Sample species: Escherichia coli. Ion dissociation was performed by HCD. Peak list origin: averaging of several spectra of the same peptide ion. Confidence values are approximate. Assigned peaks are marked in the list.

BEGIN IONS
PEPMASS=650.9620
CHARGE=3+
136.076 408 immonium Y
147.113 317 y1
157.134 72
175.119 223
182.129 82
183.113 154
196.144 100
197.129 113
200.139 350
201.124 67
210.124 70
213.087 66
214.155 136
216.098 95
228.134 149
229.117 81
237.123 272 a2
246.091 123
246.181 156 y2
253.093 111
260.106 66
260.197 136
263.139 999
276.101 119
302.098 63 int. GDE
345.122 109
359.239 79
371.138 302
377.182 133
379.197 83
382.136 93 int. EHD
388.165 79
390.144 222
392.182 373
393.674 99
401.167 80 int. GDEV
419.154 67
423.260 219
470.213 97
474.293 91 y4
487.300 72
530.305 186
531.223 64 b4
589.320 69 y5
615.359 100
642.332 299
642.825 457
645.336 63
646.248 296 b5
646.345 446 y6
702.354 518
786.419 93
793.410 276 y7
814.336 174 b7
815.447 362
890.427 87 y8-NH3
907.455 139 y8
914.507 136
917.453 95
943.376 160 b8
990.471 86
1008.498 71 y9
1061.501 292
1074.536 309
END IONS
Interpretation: TYEHDPAETNFGDEVVK, 99%
Mods: none; Molecular formula: C85H123N21O32; Cleavages seen: 11 of 16; Stretches of unproven order: T1-H4, P6-A7, E14-V15